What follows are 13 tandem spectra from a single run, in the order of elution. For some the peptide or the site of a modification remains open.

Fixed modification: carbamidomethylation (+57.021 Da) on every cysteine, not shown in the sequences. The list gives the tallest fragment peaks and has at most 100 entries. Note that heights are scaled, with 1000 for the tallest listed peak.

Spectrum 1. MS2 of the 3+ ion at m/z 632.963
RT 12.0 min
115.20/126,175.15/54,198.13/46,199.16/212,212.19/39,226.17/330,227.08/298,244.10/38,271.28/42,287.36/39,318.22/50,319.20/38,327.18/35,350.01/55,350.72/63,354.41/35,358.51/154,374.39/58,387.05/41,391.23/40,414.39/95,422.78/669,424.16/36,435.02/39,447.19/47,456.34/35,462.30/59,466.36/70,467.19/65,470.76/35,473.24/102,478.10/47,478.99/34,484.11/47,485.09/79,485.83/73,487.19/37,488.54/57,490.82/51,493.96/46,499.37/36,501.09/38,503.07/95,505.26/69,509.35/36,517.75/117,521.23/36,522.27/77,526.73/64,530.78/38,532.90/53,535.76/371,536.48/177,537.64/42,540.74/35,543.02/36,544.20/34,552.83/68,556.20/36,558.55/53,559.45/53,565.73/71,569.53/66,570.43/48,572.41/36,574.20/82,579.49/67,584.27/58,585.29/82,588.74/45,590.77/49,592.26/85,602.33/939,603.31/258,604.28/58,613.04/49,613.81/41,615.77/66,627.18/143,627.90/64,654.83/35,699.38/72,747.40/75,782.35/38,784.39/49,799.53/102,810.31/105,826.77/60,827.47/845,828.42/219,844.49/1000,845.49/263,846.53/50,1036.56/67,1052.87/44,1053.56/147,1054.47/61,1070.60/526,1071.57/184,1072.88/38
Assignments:
ion	m/z
y1+	175.15
y4+	505.26
y6+	747.40
y7+	844.49
y7++	422.78
y9+	1070.60
y9++	535.76
b4+	473.24
b5+	602.33
b6+	699.38
b7+	827.47
b7++	414.39
b9+	1053.56
b3-NH3+	327.18
b5-NH3+	585.29
b7-NH3+	810.31
a7+	799.53
p-H2O+++	627.18
b5+ 13C	603.31
b7+ 13C	828.42
y7+ 13C	845.49
b9+ 13C	1054.47
y9+ 13C	1071.57
Proposed peptide: [+43.0058]-SRGEEPQPEPNQDSKR
Estimated probability: 0.25
Observed mass: 1895.867 Da

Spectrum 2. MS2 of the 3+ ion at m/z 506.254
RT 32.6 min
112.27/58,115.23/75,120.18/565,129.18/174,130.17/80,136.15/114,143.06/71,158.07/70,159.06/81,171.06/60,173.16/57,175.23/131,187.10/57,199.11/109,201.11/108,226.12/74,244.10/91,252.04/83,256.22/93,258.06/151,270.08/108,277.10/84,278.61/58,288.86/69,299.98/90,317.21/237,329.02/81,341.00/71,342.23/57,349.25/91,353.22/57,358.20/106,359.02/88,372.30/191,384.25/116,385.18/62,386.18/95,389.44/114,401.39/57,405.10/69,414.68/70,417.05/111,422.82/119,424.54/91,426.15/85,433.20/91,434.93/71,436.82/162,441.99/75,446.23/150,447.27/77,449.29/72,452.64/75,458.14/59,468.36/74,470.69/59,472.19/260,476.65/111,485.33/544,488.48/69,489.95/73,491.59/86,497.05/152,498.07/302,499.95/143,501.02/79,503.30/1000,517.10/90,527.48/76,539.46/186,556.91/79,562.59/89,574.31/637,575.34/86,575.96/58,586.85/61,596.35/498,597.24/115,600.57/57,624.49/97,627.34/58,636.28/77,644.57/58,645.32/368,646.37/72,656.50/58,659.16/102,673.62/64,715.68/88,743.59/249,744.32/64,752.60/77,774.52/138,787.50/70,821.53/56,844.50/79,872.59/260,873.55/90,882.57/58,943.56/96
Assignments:
ion	m/z
y1+	175.23
y3+	317.21
y4+	446.23
y5+	503.30
y6+	574.31
y7+	645.32
y8+	774.52
y10++	489.95
b2+	256.22
b6+	596.35
b7++	372.30
b8+	872.59
b8++	436.82
b9+	943.56
b9++	472.19
y5-H2O+	485.33
imm(F)	120.18
y6+ 13C	575.34
b6+ 13C	597.24
y7+ 13C	646.37
b8+ 13C	873.55
Proposed peptide: VRAPN[+0.9840]GFEAAGEAAR
Estimated probability: 0.90
Observed mass: 1515.740 Da; Stretches of unproven order: V1-R2, A3-N5

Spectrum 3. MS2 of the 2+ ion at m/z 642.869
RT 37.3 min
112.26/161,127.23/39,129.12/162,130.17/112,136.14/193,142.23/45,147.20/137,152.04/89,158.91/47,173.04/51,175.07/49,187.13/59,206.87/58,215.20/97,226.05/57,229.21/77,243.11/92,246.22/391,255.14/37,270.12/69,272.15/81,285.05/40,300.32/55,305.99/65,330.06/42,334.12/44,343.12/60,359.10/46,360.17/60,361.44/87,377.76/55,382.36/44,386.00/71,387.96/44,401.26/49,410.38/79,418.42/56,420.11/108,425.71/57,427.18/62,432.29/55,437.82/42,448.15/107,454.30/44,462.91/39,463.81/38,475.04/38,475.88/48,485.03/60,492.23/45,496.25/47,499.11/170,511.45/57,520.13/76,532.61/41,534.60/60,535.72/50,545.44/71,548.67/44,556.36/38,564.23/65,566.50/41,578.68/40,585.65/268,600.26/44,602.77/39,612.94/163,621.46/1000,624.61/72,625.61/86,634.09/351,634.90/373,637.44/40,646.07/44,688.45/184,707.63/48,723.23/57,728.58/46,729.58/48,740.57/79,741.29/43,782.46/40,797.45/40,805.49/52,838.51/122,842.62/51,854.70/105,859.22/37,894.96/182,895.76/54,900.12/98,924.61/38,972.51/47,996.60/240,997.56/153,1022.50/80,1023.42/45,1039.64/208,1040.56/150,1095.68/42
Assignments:
ion	m/z
y1+	147.20
y2+	246.22
y3+	361.44
y4+	432.29
y5+	545.44
y8+	842.62
y10++	585.65
b2+	272.15
b6+	740.57
b8+	924.61
b9+	1039.64
y1-H2O+	129.12
y2-NH3+	229.21
y9-NH3+	996.60
b2-NH3+	255.14
b5-H2O+	621.46
b9-NH3+	1022.50
p-H2O++	634.09
y9-NH3+ 13C	997.56
b9-NH3+ 13C	1023.42
b9+ 13C	1040.56
Proposed peptide: DRK[+43.0058]PVTLADVK
Estimated probability: 0.80
Observed mass: 1283.723 Da

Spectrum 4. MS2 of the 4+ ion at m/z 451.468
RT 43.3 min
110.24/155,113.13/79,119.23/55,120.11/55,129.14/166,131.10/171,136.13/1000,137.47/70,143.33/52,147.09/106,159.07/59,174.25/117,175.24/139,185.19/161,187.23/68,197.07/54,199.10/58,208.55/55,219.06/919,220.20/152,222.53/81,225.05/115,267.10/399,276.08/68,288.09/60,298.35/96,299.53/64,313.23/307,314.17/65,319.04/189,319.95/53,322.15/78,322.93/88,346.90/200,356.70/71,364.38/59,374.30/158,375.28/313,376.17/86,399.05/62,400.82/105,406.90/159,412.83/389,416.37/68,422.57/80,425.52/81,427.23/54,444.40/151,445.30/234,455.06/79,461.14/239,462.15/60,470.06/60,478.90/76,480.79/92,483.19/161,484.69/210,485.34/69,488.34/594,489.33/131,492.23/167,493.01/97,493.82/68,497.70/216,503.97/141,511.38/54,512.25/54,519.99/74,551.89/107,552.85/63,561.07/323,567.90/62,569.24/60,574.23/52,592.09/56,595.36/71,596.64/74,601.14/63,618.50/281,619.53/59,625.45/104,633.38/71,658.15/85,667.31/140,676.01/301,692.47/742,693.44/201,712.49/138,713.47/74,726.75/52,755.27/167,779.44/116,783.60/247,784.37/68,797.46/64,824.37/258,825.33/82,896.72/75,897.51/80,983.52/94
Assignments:
ion	m/z
y1+	175.24
y2+	276.08
y3+	375.28
y4+	488.34
y5+	625.45
y5++	313.23
y6+	712.49
y7+	783.60
y9+	983.52
y9++	492.23
y10++	561.07
y11++	618.50
y11+++	412.83
y12++	676.01
a2+	267.10
y14++ or b14-H2O++	755.27
imm(H)	110.24
imm(Y)	136.13
y3+ 13C	376.17
y4+ 13C	489.33
y6+ 13C	713.47
Proposed peptide: YMGTN[+0.9840]DHSIASHLVTR
Estimated probability: 0.95
Observed mass: 1801.843 Da; Stretches of unproven order: Y1-T4, S8-I9

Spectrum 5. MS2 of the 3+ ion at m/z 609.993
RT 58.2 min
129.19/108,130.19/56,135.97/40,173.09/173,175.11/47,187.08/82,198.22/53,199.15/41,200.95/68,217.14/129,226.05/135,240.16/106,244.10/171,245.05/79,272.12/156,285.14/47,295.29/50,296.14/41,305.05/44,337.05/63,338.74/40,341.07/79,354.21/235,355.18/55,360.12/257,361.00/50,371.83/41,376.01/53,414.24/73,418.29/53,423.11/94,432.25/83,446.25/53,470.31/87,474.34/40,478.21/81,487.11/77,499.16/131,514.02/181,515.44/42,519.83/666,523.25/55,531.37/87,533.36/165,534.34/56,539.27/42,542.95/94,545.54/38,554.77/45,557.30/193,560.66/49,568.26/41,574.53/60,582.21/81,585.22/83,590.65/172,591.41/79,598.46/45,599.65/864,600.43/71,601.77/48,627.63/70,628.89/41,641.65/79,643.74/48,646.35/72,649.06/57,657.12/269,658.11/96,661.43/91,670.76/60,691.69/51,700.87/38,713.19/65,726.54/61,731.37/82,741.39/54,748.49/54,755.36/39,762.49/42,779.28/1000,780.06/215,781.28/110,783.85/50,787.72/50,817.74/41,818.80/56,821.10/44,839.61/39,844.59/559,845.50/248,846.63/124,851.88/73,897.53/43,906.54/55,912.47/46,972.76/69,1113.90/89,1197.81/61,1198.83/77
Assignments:
ion	m/z
y1+	175.11
y4+	432.25
y5+	533.36
y6+	646.35
y8+	844.59
y8++	423.11
y9+	972.76
y11+	1197.81
y11++	599.65
y12++	657.12
y14++	779.28
y14+++	519.83
b2+	173.09
b3+	272.12
b5-NH3+	499.16
a3+	244.10
y5+ 13C	534.34
y8+ 13C	845.50
Proposed peptide: N[+0.9840]GVPFDPQKPTITSGIR
Estimated probability: 0.99
Observed mass: 1826.957 Da; Stretches of unproven order: N1-G2, P4-F5, P7-Q8, P10-T11, S14-I16

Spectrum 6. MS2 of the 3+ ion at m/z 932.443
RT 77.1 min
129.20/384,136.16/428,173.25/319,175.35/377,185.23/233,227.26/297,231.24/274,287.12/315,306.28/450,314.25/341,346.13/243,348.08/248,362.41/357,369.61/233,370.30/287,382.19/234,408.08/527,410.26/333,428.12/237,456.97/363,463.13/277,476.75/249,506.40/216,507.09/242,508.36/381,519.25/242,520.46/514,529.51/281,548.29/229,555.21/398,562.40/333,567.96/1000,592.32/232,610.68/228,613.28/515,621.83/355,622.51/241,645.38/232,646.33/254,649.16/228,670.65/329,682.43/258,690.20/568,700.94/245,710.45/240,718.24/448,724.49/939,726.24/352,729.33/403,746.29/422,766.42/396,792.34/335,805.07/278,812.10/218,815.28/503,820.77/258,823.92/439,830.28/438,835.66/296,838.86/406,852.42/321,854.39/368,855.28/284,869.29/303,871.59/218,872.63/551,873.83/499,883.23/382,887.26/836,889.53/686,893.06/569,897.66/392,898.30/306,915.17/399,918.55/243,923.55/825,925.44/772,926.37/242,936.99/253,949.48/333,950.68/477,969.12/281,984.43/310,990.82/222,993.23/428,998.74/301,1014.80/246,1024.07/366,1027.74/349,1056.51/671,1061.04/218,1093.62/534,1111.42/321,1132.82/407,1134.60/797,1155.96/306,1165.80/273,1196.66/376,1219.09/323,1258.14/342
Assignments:
ion	m/z
y7+	724.49
y9+	950.68
y11+	1134.60
y15++	820.77
b8+	854.39
b9+	925.44
b10+	1056.51
b17++	923.55
y15-H2O++	812.10
imm(Y)	136.16
b9+ 13C	926.37
Proposed peptide: [+43.0058]-VHAYGGPEAMVYEDVPSPEPGPGQIR
Estimated probability: 0.30
Observed mass: 2794.307 Da

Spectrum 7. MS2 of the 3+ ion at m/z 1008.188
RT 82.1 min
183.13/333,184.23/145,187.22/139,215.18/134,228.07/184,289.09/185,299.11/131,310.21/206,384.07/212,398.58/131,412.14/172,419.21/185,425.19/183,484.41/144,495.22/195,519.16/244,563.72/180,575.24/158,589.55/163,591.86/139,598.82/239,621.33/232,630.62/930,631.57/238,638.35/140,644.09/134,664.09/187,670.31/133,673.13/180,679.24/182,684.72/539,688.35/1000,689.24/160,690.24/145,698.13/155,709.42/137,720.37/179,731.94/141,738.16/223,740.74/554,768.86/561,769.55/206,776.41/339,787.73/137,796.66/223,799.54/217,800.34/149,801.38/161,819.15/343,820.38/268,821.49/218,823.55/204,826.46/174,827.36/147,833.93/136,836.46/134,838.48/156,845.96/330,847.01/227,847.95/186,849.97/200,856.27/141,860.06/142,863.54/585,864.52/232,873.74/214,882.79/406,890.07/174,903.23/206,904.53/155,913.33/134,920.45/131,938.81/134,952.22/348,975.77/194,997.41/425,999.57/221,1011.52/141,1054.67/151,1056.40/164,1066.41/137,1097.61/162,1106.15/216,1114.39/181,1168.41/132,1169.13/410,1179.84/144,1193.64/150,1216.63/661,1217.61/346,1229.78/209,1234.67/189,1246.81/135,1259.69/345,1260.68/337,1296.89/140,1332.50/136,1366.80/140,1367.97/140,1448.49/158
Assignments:
ion	m/z
y4+	519.16
y7+	776.41
y8+	863.54
y12+	1259.69
y12++	630.62
y24++	1168.41
b2+	228.07
b3+	299.11
b5+	575.24
b6+	688.35
b9+	997.41
b10+	1054.67
b13+	1366.80
b14++	740.74
b15++	768.86
b18++	882.79
b6-H2O+	670.31
b12-H2O+	1234.67
y12+ 13C	1260.68
b13+ 13C	1367.97
Proposed peptide: RAAFELPPN[+0.9840]GVVNLGVGAPEGISSVANEEK
Estimated probability: 0.95
Observed mass: 3021.542 Da; Stretches of unproven order: R1-A2, F4-E5, P7-N9, V11-N13, V16-A18, P19-I22, S24-A26, N27-K30

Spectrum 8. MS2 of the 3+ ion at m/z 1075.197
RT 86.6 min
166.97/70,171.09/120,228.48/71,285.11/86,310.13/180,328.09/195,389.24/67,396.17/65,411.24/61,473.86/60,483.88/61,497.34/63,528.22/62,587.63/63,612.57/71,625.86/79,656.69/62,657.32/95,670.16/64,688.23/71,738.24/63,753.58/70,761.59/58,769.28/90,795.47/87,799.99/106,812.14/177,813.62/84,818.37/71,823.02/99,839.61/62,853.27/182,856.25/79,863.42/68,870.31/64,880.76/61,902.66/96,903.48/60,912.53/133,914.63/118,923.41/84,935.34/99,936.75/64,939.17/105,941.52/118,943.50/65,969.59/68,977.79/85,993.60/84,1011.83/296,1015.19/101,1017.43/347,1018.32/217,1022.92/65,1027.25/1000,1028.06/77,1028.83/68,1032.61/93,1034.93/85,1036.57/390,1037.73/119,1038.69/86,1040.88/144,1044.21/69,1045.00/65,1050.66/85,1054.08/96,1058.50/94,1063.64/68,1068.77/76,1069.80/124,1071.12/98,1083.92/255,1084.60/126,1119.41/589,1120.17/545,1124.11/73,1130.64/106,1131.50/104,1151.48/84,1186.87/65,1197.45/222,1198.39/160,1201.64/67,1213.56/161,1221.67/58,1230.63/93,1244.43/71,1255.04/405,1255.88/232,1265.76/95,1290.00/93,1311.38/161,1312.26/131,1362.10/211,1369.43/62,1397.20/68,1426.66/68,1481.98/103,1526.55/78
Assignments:
ion	m/z
y9+	1036.57
y10+	1151.48
y15++	853.27
y16++	935.34
y18++	1027.25
y19++	1083.92
y20++	1119.41
y22++	1197.45
y23++	1255.04
y24++	1311.38
y25++	1362.10
y28+++	1017.43
b11+	1058.50
b9-H2O+	870.31
y9+ 13C	1037.73
Proposed peptide: SSPTETLDGVALPSYRGDIIN[+0.9840]GLTFNEEAR
Estimated probability: 0.85
Observed mass: 3222.569 Da; Stretches of unproven order: P3-E5, G9-V10, P13-S14, R16-I20, G22-R30

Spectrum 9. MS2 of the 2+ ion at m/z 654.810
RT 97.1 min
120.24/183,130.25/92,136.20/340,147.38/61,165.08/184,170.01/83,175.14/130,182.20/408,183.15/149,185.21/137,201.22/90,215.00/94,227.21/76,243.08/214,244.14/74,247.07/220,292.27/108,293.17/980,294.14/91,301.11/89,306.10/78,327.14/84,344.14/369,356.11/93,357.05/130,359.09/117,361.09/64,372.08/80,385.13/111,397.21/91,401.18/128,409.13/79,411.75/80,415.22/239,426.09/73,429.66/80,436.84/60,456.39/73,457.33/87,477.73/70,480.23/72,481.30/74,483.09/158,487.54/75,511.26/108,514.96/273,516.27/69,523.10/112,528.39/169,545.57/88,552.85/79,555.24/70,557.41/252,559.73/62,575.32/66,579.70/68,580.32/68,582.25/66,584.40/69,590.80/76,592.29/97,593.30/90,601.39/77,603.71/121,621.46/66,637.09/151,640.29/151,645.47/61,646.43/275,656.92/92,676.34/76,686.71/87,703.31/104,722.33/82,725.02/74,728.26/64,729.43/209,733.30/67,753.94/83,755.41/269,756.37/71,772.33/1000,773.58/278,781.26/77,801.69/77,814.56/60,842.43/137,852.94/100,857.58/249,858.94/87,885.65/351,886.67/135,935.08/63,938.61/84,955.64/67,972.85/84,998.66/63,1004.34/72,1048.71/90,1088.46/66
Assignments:
ion	m/z
y1+	182.20
b2+	344.14
b3+	415.22
b4+	528.39
b6+	772.33
b7+	885.65
b8+	998.66
y2-H2O+	293.17
b3-H2O+	397.21
imm(Y)	136.20
b7+ 13C	886.67
Proposed peptide: [+43.0058]-HYALEDIIEY
Estimated probability: 0.85
Observed mass: 1307.605 Da; Stretches of unproven order: H1-Y2, E5-D6

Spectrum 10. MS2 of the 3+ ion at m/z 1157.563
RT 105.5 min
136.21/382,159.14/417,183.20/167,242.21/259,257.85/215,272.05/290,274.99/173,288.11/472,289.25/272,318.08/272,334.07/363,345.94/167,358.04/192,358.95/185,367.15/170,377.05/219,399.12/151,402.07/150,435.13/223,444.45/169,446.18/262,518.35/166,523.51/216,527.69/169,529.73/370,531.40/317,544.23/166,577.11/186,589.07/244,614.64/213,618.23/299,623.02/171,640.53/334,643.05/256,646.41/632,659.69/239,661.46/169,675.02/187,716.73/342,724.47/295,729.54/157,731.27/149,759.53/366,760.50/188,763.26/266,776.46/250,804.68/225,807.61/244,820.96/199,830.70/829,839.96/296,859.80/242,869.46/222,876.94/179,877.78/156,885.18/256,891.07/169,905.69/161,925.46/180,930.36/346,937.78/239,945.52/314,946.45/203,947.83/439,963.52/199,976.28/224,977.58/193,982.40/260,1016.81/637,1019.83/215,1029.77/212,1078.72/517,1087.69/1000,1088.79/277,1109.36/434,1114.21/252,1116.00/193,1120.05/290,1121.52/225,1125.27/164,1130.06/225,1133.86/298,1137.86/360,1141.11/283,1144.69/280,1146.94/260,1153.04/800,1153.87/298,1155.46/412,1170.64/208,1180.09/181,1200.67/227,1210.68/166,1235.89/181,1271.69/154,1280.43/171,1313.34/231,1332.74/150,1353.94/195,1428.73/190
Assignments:
ion	m/z
y4+	531.40
y5+	646.41
y6+	759.53
y8+	945.52
y10+	1087.69
y11+	1200.67
y24++	1280.43
b5+	518.35
b16++	724.47
b13-H2O+	1144.69
b15-H2O+	1332.74
y7+ or b18-H2O++	830.70
imm(Y)	136.21
imm(W)	159.14
y6+ 13C	760.50
y8+ 13C	946.45
y10+ 13C	1088.79
Proposed peptide: GLYLAGGAAHPGPGMPMVMMSGWIAADALDQDLR as its M+1 isotope
Estimated probability: 0.90
Observed mass: 3469.667 Da (M+1 peak); Stretches of unproven order: G1-A5, G6-H10, P11-P16, M17-W23, D27-A28, Q31-R34

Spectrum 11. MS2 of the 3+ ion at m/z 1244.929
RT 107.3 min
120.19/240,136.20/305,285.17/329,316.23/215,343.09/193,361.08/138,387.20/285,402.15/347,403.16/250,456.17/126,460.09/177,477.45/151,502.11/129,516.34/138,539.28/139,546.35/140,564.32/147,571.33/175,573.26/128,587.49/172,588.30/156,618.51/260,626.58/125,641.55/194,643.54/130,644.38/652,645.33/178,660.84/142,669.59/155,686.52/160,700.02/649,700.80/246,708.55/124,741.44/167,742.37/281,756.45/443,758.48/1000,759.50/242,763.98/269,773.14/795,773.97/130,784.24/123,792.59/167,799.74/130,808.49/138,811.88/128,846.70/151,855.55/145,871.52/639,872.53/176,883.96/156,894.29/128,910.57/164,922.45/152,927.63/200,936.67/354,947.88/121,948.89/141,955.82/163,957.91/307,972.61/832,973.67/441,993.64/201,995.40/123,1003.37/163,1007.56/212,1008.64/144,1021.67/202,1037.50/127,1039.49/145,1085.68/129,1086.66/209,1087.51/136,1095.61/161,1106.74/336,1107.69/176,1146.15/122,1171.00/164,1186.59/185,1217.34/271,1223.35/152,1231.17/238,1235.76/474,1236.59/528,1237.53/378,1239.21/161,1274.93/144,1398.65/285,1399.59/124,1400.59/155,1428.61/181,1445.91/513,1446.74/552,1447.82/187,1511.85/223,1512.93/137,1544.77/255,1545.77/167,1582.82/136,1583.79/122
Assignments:
ion	m/z
y3+	402.15
y5+	587.49
y6+	644.38
y7+	758.48
y8+	871.52
y9+	972.61
y10+	1085.68
y11+	1186.59
y14+	1445.91
y15+	1544.77
y15++	773.14
y16++	846.70
y18++	910.57
b9+	936.67
b10+	1007.56
b11+	1106.74
b12+	1235.76
b12++	618.51
b13+	1398.65
b13++	700.02
b14+	1511.85
b14++	756.45
b15+	1582.82
b18++	957.91
b20++	1021.67
y7-NH3+	741.44
p-H2O+++	1239.21
imm(F)	120.19
imm(Y)	136.20
y6+ 13C	645.33
y7+ 13C	759.50
y8+ 13C	872.53
y9+ 13C	973.67
b10+ 13C	1008.64
b11+ 13C	1107.69
y14+ 13C	1446.74
b14+ 13C	1512.93
y15+ 13C	1545.77
b15+ 13C	1583.79
Proposed peptide: LGEADEIAHAVEYLASDEAGFVN[+0.9840]GSTLTINGGQHFV
Estimated probability: 0.75
Competing matches: LGEADEIAHAVEYLASDEAGFVNGSTLTIN[+0.9840]GGQHFV (0.10)
The doubt is over which residue is modified.
Observed mass: 3731.765 Da

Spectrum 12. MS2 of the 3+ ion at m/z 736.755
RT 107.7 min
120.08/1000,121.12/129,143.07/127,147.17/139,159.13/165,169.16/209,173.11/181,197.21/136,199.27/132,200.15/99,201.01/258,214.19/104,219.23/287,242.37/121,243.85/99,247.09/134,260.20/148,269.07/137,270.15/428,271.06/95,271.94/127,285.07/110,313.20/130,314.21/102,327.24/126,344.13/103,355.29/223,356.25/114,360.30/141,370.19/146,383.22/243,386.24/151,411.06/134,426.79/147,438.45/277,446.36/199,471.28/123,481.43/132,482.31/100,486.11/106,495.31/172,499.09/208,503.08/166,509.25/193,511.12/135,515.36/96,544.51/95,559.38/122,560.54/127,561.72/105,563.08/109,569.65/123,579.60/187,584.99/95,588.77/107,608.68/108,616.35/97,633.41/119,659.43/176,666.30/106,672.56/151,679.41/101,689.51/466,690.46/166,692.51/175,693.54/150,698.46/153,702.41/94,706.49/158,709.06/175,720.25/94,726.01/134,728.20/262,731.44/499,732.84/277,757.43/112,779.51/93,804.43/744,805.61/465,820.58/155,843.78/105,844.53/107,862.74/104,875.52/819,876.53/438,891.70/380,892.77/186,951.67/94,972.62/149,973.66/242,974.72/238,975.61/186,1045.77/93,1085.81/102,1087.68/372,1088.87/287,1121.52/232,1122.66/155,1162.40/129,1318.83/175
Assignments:
ion	m/z
y1+	147.17
y2+	260.20
y3+	446.36
y6+	689.51
y7+	804.43
y8+	875.52
y8++	438.45
y10+	1121.52
y12++	659.43
b3+	270.15
b4+	383.22
b7+	692.51
b9+	820.58
b10+	891.70
b12+	1087.68
b12++	544.51
imm(F)	120.08
imm(W)	159.13
y6+ 13C	690.46
y7+ 13C	805.61
y8+ 13C	876.53
b10+ 13C	892.77
b12+ 13C	1088.87
y10+ 13C	1122.66
Proposed peptide: IGVIPVIGAAPVFVAN[+0.9840]GEGWLK
Estimated probability: 0.85
Observed mass: 2207.243 Da; Stretches of unproven order: I1-V3, P5-I7, G8-A9, P11-V12, F13-V14, G17-G19

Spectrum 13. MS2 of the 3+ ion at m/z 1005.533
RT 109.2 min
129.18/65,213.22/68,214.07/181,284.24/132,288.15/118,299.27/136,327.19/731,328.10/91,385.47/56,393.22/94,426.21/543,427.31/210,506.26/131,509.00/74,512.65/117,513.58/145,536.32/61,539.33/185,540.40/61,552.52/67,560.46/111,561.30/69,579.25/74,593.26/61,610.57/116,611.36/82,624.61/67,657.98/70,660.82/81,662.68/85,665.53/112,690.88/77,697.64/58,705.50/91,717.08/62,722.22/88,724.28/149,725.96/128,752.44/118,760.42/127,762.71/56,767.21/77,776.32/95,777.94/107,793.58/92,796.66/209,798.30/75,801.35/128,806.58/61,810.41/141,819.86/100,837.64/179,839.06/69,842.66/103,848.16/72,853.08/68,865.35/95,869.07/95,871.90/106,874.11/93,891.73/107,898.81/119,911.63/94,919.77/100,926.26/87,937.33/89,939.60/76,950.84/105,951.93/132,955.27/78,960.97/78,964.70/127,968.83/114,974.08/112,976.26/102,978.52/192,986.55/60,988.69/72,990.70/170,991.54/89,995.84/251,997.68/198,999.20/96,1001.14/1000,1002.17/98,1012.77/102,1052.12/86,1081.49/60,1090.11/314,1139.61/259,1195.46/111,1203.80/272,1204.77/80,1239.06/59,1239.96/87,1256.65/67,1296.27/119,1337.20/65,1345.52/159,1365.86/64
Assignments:
ion	m/z
y3+	393.22
y4+	506.26
y6+	705.50
y15++	853.08
y23++	1239.06
b2+	214.07
b3+	327.19
b4+	426.21
b5+	539.33
b15++	776.32
y19-H2O++	1052.12
a1+	129.18
a3+	299.27
b4+ 13C	427.31
b5+ 13C	540.40
Proposed peptide: [+43.0058]-LGLVLAQVGETADIKVSDDEVNQALFAR
Estimated probability: 0.90
Observed mass: 3013.577 Da; Stretches of unproven order: L1-G2, A6-D13, I14-K15, V16-N22, Q23-A24, F26-R28

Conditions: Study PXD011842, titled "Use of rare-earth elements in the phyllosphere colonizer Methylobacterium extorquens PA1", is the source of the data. The specimen is from Methylorubrum extorquens PA1. The protease here was trypsin. Data were collected with HCD fragmentation on Orbitrap Fusion. Fragments were measured at unit resolution, so match them within 0.5 m/z.